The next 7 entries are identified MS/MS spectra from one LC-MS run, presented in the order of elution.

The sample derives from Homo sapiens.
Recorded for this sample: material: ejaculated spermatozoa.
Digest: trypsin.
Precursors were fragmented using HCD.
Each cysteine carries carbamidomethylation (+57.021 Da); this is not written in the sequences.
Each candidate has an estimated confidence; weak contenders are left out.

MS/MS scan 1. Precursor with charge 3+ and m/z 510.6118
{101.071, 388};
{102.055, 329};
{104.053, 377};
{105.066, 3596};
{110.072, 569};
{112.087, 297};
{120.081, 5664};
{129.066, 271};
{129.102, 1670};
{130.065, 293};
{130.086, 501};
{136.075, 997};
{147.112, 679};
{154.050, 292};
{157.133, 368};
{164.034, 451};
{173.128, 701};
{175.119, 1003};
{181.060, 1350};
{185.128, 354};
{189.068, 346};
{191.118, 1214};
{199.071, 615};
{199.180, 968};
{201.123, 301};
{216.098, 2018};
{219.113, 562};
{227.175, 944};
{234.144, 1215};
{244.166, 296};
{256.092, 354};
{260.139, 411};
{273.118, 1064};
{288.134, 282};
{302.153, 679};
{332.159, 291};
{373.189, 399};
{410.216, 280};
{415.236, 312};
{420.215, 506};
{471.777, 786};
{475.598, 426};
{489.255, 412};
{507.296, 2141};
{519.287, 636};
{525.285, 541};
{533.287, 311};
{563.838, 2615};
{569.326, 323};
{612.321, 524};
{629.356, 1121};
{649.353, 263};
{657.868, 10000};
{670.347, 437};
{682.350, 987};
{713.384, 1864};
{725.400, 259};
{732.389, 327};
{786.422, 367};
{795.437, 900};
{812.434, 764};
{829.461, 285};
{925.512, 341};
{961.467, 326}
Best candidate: SQGMLALSISPNRR - firm, 99%
What each peak is:
{101.071, 388} = immonium Q;
{102.055, 329} = n/a;
{104.053, 377} = immonium M;
{105.066, 3596} = n/a;
{110.072, 569} = n/a;
{112.087, 297} = immonium R-NH3;
{120.081, 5664} = n/a;
{129.066, 271} = n/a;
{129.102, 1670} = n/a;
{130.065, 293} = n/a;
{130.086, 501} = n/a;
{136.075, 997} = n/a;
{147.112, 679} = n/a;
{154.050, 292} = n/a;
{157.133, 368} = internal LA-CO;
{164.034, 451} = n/a;
{173.128, 701} = internal LS-CO;
{175.119, 1003} = y(1);
{181.060, 1350} = n/a;
{185.128, 354} = internal LA;
{189.068, 346} = internal GM;
{191.118, 1214} = n/a;
{199.071, 615} = b(2)-NH3;
{199.180, 968} = n/a;
{201.123, 301} = internal LS;
{216.098, 2018} = b(2);
{219.113, 562} = n/a;
{227.175, 944} = n/a;
{234.144, 1215} = n/a;
{244.166, 296} = n/a;
{256.092, 354} = b(3)-NH3;
{260.139, 411} = n/a;
{273.118, 1064} = b(3);
{288.134, 282} = n/a;
{302.153, 679} = internal GML;
{332.159, 291} = n/a;
{373.189, 399} = internal GMLA;
{410.216, 280} = n/a;
{415.236, 312} = y(7)^2;
{420.215, 506} = n/a;
{471.777, 786} = y(8)^2;
{475.598, 426} = n/a;
{489.255, 412} = n/a;
{507.296, 2141} = y(9)^2;
{519.287, 636} = n/a;
{525.285, 541} = y(4)-NH3;
{533.287, 311} = n/a;
{563.838, 2615} = y(10)^2;
{569.326, 323} = n/a;
{612.321, 524} = y(5)-NH3;
{629.356, 1121} = n/a;
{649.353, 263} = y(12)-NH3^2;
{657.868, 10000} = y(12)^2;
{670.347, 437} = n/a;
{682.350, 987} = n/a;
{713.384, 1864} = y(13)-NH3^2;
{725.400, 259} = y(6)-NH3;
{732.389, 327} = n/a;
{786.422, 367} = n/a;
{795.437, 900} = n/a;
{812.434, 764} = y(7)-NH3;
{829.461, 285} = y(7);
{925.512, 341} = y(8)-NH3;
{961.467, 326} = n/a

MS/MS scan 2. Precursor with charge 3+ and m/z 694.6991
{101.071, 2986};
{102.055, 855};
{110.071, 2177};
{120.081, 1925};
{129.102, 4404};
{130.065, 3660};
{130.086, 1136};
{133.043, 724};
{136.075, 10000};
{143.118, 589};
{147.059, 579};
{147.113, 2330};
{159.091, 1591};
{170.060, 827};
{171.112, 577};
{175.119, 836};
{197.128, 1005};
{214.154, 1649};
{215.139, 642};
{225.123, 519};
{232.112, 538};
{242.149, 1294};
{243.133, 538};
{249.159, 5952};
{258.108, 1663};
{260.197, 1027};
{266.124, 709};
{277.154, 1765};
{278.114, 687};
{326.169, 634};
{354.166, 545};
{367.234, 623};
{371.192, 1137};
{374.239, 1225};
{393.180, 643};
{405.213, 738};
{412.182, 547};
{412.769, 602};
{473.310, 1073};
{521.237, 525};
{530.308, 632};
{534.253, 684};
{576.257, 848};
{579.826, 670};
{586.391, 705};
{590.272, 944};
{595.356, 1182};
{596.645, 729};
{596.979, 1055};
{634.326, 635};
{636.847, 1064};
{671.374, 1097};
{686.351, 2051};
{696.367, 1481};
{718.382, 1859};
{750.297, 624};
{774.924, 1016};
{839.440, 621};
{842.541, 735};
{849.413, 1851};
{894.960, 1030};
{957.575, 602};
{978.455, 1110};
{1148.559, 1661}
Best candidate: YLQEIYNSNN[+0.9840]QKIVNLK - good, 90%; or YLQEIYNSN[+0.9840]NQKIVNLK - speculative, 5%
Too few site-determining ions to place the modification firmly.
What each peak is, taking the likeliest candidate:
{101.071, 2986} = immonium Q;
{102.055, 855} = immonium E;
{110.071, 2177} = n/a;
{120.081, 1925} = n/a;
{129.102, 4404} = y(1)-H2O;
{130.065, 3660} = n/a;
{130.086, 1136} = y(1)-NH3;
{133.043, 724} = n/a;
{136.075, 10000} = immonium Y;
{143.118, 589} = n/a;
{147.059, 579} = n/a;
{147.113, 2330} = y(1);
{159.091, 1591} = n/a;
{170.060, 827} = n/a;
{171.112, 577} = n/a;
{175.119, 836} = n/a;
{197.128, 1005} = n/a;
{214.154, 1649} = n/a;
{215.139, 642} = n/a;
{225.123, 519} = n/a;
{232.112, 538} = n/a;
{242.149, 1294} = n/a;
{243.133, 538} = n/a;
{249.159, 5952} = a(2);
{258.108, 1663} = n/a;
{260.197, 1027} = y(2);
{266.124, 709} = n/a;
{277.154, 1765} = b(2);
{278.114, 687} = n/a;
{326.169, 634} = n/a;
{354.166, 545} = n/a;
{367.234, 623} = n/a;
{371.192, 1137} = internal LQE;
{374.239, 1225} = y(3);
{393.180, 643} = n/a;
{405.213, 738} = b(3);
{412.182, 547} = n/a;
{412.769, 602} = n/a;
{473.310, 1073} = y(4);
{521.237, 525} = n/a;
{530.308, 632} = n/a;
{534.253, 684} = b(4);
{576.257, 848} = n/a;
{579.826, 670} = y(10)^2;
{586.391, 705} = y(5);
{590.272, 944} = n/a;
{595.356, 1182} = n/a;
{596.645, 729} = n/a;
{596.979, 1055} = n/a;
{634.326, 635} = n/a;
{636.847, 1064} = y(11)^2;
{671.374, 1097} = n/a;
{686.351, 2051} = n/a;
{696.367, 1481} = n/a;
{718.382, 1859} = y(12)^2;
{750.297, 624} = n/a;
{774.924, 1016} = y(13)^2;
{839.440, 621} = y(14)^2;
{842.541, 735} = y(7);
{849.413, 1851} = n/a;
{894.960, 1030} = y(15)-NH3^2;
{957.575, 602} = y(8);
{978.455, 1110} = n/a;
{1148.559, 1661} = n/a

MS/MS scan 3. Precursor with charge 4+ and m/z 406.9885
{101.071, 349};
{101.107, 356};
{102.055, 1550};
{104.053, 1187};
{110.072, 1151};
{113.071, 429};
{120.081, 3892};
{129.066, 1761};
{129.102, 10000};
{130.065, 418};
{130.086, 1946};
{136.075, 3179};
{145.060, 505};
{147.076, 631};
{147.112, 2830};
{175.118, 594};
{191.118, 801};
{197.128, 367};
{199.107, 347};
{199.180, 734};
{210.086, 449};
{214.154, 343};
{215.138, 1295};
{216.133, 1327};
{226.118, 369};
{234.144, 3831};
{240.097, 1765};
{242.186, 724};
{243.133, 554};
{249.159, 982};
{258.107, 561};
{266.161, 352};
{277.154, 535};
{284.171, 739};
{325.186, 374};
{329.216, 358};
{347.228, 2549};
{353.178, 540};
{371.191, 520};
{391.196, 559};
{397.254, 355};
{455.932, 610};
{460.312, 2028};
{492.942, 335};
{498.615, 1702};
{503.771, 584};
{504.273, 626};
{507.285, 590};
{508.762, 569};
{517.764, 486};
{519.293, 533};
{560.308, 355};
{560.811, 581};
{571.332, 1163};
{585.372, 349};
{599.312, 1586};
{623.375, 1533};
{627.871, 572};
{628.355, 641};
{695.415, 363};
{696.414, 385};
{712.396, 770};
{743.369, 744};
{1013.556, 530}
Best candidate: IEQIKFDKYILSK - firm, 99%
What each peak is:
{101.071, 349} = immonium Q;
{101.107, 356} = immonium K;
{102.055, 1550} = immonium E;
{104.053, 1187} = n/a;
{110.072, 1151} = n/a;
{113.071, 429} = n/a;
{120.081, 3892} = immonium F;
{129.066, 1761} = n/a;
{129.102, 10000} = y(1)-H2O;
{130.065, 418} = n/a;
{130.086, 1946} = y(1)-NH3;
{136.075, 3179} = immonium Y;
{145.060, 505} = n/a;
{147.076, 631} = n/a;
{147.112, 2830} = y(1);
{175.118, 594} = n/a;
{191.118, 801} = n/a;
{197.128, 367} = n/a;
{199.107, 347} = n/a;
{199.180, 734} = n/a;
{210.086, 449} = n/a;
{214.154, 343} = n/a;
{215.138, 1295} = a(2);
{216.133, 1327} = y(2)-H2O;
{226.118, 369} = n/a;
{234.144, 3831} = y(2);
{240.097, 1765} = internal EQ-H2O;
{242.186, 724} = internal IK;
{243.133, 554} = b(2);
{249.159, 982} = internal YI-CO;
{258.107, 561} = internal EQ;
{266.161, 352} = n/a;
{277.154, 535} = internal YI;
{284.171, 739} = n/a;
{325.186, 374} = n/a;
{329.216, 358} = y(3)-H2O;
{347.228, 2549} = y(3);
{353.178, 540} = b(3)-H2O;
{371.191, 520} = b(3);
{391.196, 559} = internal KFD;
{397.254, 355} = n/a;
{455.932, 610} = n/a;
{460.312, 2028} = y(4);
{492.942, 335} = n/a;
{498.615, 1702} = n/a;
{503.771, 584} = n/a;
{504.273, 626} = n/a;
{507.285, 590} = y(8)^2;
{508.762, 569} = n/a;
{517.764, 486} = n/a;
{519.293, 533} = internal KFDK;
{560.308, 355} = n/a;
{560.811, 581} = n/a;
{571.332, 1163} = y(9)^2;
{585.372, 349} = n/a;
{599.312, 1586} = n/a;
{623.375, 1533} = y(5);
{627.871, 572} = y(10)^2;
{628.355, 641} = n/a;
{695.415, 363} = n/a;
{696.414, 385} = n/a;
{712.396, 770} = n/a;
{743.369, 744} = n/a;
{1013.556, 530} = y(8)

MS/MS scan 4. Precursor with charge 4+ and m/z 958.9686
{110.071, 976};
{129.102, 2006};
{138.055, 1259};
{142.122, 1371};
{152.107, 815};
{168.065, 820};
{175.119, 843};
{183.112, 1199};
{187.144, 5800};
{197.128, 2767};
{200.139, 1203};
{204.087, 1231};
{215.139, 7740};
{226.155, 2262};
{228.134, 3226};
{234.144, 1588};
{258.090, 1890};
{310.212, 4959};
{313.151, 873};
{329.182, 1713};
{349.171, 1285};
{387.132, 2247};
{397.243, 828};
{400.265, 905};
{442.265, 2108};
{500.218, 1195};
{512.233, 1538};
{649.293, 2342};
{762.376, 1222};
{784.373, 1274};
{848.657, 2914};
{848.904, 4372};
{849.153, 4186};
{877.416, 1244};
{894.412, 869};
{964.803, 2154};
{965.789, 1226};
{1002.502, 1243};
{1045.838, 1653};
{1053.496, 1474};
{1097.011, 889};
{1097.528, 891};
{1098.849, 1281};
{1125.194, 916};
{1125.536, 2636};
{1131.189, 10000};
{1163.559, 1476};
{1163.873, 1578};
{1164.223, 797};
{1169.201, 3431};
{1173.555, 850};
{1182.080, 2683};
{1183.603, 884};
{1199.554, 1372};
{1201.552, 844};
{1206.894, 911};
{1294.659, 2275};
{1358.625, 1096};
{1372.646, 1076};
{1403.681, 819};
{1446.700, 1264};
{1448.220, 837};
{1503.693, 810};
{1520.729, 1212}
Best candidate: LTINPCEISGCPKPTQIIAGDRPDNHWLHYDSK - good, 90%
What each peak is:
{110.071, 976} = immonium H;
{129.102, 2006} = y(1)-H2O;
{138.055, 1259} = n/a;
{142.122, 1371} = n/a;
{152.107, 815} = n/a;
{168.065, 820} = n/a;
{175.119, 843} = n/a;
{183.112, 1199} = n/a;
{187.144, 5800} = a(2);
{197.128, 2767} = b(2)-H2O;
{200.139, 1203} = internal IN-CO;
{204.087, 1231} = n/a;
{215.139, 7740} = b(2);
{226.155, 2262} = internal PK;
{228.134, 3226} = internal IN;
{234.144, 1588} = y(2);
{258.090, 1890} = internal PC;
{310.212, 4959} = b(3)-H2O;
{313.151, 873} = n/a;
{329.182, 1713} = internal TIN;
{349.171, 1285} = y(3);
{387.132, 2247} = internal PCE;
{397.243, 828} = n/a;
{400.265, 905} = n/a;
{442.265, 2108} = b(4);
{500.218, 1195} = internal PCEI;
{512.233, 1538} = y(4);
{649.293, 2342} = y(5);
{762.376, 1222} = y(6);
{784.373, 1274} = b(14)^2;
{848.657, 2914} = n/a;
{848.904, 4372} = n/a;
{849.153, 4186} = n/a;
{877.416, 1244} = n/a;
{894.412, 869} = n/a;
{964.803, 2154} = y(25)^3;
{965.789, 1226} = n/a;
{1002.502, 1243} = y(26)^3;
{1045.838, 1653} = n/a;
{1053.496, 1474} = n/a;
{1097.011, 889} = n/a;
{1097.528, 891} = n/a;
{1098.849, 1281} = y(28)^3;
{1125.194, 916} = n/a;
{1125.536, 2636} = n/a;
{1131.189, 10000} = y(29)^3;
{1163.559, 1476} = n/a;
{1163.873, 1578} = n/a;
{1164.223, 797} = n/a;
{1169.201, 3431} = y(30)^3;
{1173.555, 850} = y(20)-NH3^2;
{1182.080, 2683} = y(20)^2;
{1183.603, 884} = n/a;
{1199.554, 1372} = y(9);
{1201.552, 844} = n/a;
{1206.894, 911} = y(31)^3;
{1294.659, 2275} = y(22)^2;
{1358.625, 1096} = n/a;
{1372.646, 1076} = n/a;
{1403.681, 819} = n/a;
{1446.700, 1264} = y(25)^2;
{1448.220, 837} = n/a;
{1503.693, 810} = n/a;
{1520.729, 1212} = n/a

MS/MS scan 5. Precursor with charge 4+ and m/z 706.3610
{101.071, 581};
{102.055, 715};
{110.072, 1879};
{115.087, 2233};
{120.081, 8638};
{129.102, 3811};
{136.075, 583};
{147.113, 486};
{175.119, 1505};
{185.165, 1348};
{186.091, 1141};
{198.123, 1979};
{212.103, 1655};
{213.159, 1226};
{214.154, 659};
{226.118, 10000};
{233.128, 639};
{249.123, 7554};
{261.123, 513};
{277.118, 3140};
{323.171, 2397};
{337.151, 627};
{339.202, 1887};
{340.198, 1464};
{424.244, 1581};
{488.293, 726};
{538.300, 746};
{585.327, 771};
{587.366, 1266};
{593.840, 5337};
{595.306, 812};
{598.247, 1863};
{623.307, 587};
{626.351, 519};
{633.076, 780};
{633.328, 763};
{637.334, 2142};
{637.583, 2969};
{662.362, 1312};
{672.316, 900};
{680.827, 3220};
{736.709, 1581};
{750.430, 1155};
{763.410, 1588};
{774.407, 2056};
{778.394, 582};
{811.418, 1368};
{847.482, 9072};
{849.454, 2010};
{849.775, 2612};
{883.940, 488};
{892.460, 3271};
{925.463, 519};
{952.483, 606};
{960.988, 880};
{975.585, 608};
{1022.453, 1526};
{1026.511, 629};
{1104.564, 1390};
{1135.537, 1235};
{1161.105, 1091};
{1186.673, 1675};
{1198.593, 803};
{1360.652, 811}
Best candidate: FEPQISTVHPQQEDPNKPYWILR - firm, 99%
What each peak is:
{101.071, 581} = immonium Q;
{102.055, 715} = immonium E;
{110.072, 1879} = immonium H;
{115.087, 2233} = n/a;
{120.081, 8638} = immonium F;
{129.102, 3811} = n/a;
{136.075, 583} = immonium Y;
{147.113, 486} = n/a;
{175.119, 1505} = y(1);
{185.165, 1348} = n/a;
{186.091, 1141} = n/a;
{198.123, 1979} = internal PQ-CO;
{212.103, 1655} = internal PN;
{213.159, 1226} = n/a;
{214.154, 659} = n/a;
{226.118, 10000} = internal PQ;
{233.128, 639} = internal PY-CO;
{249.123, 7554} = a(2);
{261.123, 513} = internal PY;
{277.118, 3140} = b(2);
{323.171, 2397} = n/a;
{337.151, 627} = n/a;
{339.202, 1887} = internal PQI;
{340.198, 1464} = internal PNK;
{424.244, 1581} = y(6)^2;
{488.293, 726} = y(7)^2;
{538.300, 746} = n/a;
{585.327, 771} = y(9)-NH3^2;
{587.366, 1266} = y(4);
{593.840, 5337} = y(9)^2;
{595.306, 812} = y(14)^3;
{598.247, 1863} = internal PQQED;
{623.307, 587} = n/a;
{626.351, 519} = internal PQISTV;
{633.076, 780} = n/a;
{633.328, 763} = n/a;
{637.334, 2142} = y(21)^4;
{637.583, 2969} = y(21)^4 M+1;
{662.362, 1312} = n/a;
{672.316, 900} = n/a;
{680.827, 3220} = n/a;
{736.709, 1581} = y(18)^3;
{750.430, 1155} = y(5);
{763.410, 1588} = n/a;
{774.407, 2056} = y(19)^3;
{778.394, 582} = n/a;
{811.418, 1368} = n/a;
{847.482, 9072} = y(6);
{849.454, 2010} = n/a;
{849.775, 2612} = n/a;
{883.940, 488} = y(14)-NH3^2;
{892.460, 3271} = y(14)^2;
{925.463, 519} = n/a;
{952.483, 606} = y(15)-NH3^2;
{960.988, 880} = y(15)^2;
{975.585, 608} = y(7);
{1022.453, 1526} = n/a;
{1026.511, 629} = n/a;
{1104.564, 1390} = y(18)^2;
{1135.537, 1235} = n/a;
{1161.105, 1091} = y(19)^2;
{1186.673, 1675} = y(9);
{1198.593, 803} = n/a;
{1360.652, 811} = n/a

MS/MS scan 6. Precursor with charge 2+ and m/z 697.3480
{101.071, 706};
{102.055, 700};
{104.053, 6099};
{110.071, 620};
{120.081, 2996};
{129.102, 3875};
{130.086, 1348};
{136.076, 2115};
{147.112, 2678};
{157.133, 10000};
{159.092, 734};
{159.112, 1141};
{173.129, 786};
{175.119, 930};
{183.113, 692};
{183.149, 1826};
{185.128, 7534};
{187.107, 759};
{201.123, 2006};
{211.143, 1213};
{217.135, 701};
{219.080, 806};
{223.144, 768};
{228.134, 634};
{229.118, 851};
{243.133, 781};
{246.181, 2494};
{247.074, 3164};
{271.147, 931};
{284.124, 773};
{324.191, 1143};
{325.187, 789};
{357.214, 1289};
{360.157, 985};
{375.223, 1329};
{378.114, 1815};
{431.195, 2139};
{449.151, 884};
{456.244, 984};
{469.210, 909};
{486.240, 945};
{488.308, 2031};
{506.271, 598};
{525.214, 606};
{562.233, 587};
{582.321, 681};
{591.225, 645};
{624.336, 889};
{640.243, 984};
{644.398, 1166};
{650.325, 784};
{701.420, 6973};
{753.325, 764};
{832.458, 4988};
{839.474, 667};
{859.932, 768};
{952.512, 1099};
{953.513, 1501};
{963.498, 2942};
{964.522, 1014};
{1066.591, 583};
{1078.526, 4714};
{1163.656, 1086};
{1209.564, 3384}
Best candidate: ALMDMMGGVLEVK - firm, 99%
What each peak is:
{101.071, 706} = n/a;
{102.055, 700} = immonium E;
{104.053, 6099} = immonium M;
{110.071, 620} = n/a;
{120.081, 2996} = n/a;
{129.102, 3875} = y(1)-H2O;
{130.086, 1348} = y(1)-NH3;
{136.076, 2115} = n/a;
{147.112, 2678} = y(1);
{157.133, 10000} = a(2);
{159.092, 734} = n/a;
{159.112, 1141} = n/a;
{173.129, 786} = n/a;
{175.119, 930} = n/a;
{183.113, 692} = n/a;
{183.149, 1826} = n/a;
{185.128, 7534} = b(2);
{187.107, 759} = n/a;
{201.123, 2006} = internal EV-CO;
{211.143, 1213} = n/a;
{217.135, 701} = n/a;
{219.080, 806} = internal MD-CO;
{223.144, 768} = n/a;
{228.134, 634} = n/a;
{229.118, 851} = internal EV;
{243.133, 781} = internal LE;
{246.181, 2494} = y(2);
{247.074, 3164} = internal MD;
{271.147, 931} = n/a;
{284.124, 773} = n/a;
{324.191, 1143} = n/a;
{325.187, 789} = n/a;
{357.214, 1289} = y(3)-H2O;
{360.157, 985} = internal LMD;
{375.223, 1329} = y(3);
{378.114, 1815} = internal MDM;
{431.195, 2139} = b(4);
{449.151, 884} = n/a;
{456.244, 984} = n/a;
{469.210, 909} = n/a;
{486.240, 945} = n/a;
{488.308, 2031} = y(4);
{506.271, 598} = n/a;
{525.214, 606} = n/a;
{562.233, 587} = b(5);
{582.321, 681} = n/a;
{591.225, 645} = n/a;
{624.336, 889} = n/a;
{640.243, 984} = n/a;
{644.398, 1166} = y(6);
{650.325, 784} = n/a;
{701.420, 6973} = y(7);
{753.325, 764} = n/a;
{832.458, 4988} = y(8);
{839.474, 667} = n/a;
{859.932, 768} = n/a;
{952.512, 1099} = n/a;
{953.513, 1501} = n/a;
{963.498, 2942} = y(9);
{964.522, 1014} = n/a;
{1066.591, 583} = n/a;
{1078.526, 4714} = y(10);
{1163.656, 1086} = n/a;
{1209.564, 3384} = y(11)

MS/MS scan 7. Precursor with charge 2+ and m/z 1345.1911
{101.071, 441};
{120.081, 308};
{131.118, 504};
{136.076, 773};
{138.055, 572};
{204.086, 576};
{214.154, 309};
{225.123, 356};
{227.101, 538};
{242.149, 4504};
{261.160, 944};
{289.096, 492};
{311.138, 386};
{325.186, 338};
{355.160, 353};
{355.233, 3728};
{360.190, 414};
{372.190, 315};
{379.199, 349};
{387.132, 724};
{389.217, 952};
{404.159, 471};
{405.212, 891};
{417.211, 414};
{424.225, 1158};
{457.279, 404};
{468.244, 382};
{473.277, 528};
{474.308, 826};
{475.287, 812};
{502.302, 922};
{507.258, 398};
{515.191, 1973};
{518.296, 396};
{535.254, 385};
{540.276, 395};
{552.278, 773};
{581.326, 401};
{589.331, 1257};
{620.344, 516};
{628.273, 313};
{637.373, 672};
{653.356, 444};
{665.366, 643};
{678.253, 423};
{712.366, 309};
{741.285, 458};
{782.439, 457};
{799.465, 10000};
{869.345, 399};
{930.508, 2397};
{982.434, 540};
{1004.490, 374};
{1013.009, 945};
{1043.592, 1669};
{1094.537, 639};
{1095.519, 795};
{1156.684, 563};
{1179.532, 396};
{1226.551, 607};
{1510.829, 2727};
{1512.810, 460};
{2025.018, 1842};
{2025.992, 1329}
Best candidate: LQLFYPECQPEQILMPINSQLK - firm, 99%
What each peak is:
{101.071, 441} = immonium Q;
{120.081, 308} = immonium F;
{131.118, 504} = n/a;
{136.076, 773} = immonium Y;
{138.055, 572} = n/a;
{204.086, 576} = n/a;
{214.154, 309} = a(2);
{225.123, 356} = b(2)-NH3;
{227.101, 538} = internal PE;
{242.149, 4504} = b(2);
{261.160, 944} = internal LF;
{289.096, 492} = internal CQ;
{311.138, 386} = internal FY;
{325.186, 338} = internal PIN;
{355.160, 353} = internal QPE;
{355.233, 3728} = b(3);
{360.190, 414} = n/a;
{372.190, 315} = n/a;
{379.199, 349} = n/a;
{387.132, 724} = internal PEC;
{389.217, 952} = internal QLF;
{404.159, 471} = n/a;
{405.212, 891} = n/a;
{417.211, 414} = n/a;
{424.225, 1158} = internal LFY;
{457.279, 404} = y(4)-H2O;
{468.244, 382} = internal PEQI;
{473.277, 528} = n/a;
{474.308, 826} = a(4);
{475.287, 812} = y(4);
{502.302, 922} = b(4);
{507.258, 398} = n/a;
{515.191, 1973} = internal PECQ;
{518.296, 396} = n/a;
{535.254, 385} = n/a;
{540.276, 395} = internal PINSQ;
{552.278, 773} = internal QLFY;
{581.326, 401} = internal PEQIL;
{589.331, 1257} = y(5);
{620.344, 516} = n/a;
{628.273, 313} = n/a;
{637.373, 672} = a(5);
{653.356, 444} = n/a;
{665.366, 643} = b(5);
{678.253, 423} = n/a;
{712.366, 309} = internal PEQILM;
{741.285, 458} = internal PECQPE;
{782.439, 457} = y(7)-NH3;
{799.465, 10000} = y(7);
{869.345, 399} = n/a;
{930.508, 2397} = y(8);
{982.434, 540} = n/a;
{1004.490, 374} = y(17)-NH3^2;
{1013.009, 945} = y(17)^2;
{1043.592, 1669} = y(9);
{1094.537, 639} = y(18)^2;
{1095.519, 795} = n/a;
{1156.684, 563} = y(10);
{1179.532, 396} = n/a;
{1226.551, 607} = n/a;
{1510.829, 2727} = y(13);
{1512.810, 460} = n/a;
{2025.018, 1842} = y(17);
{2025.992, 1329} = n/a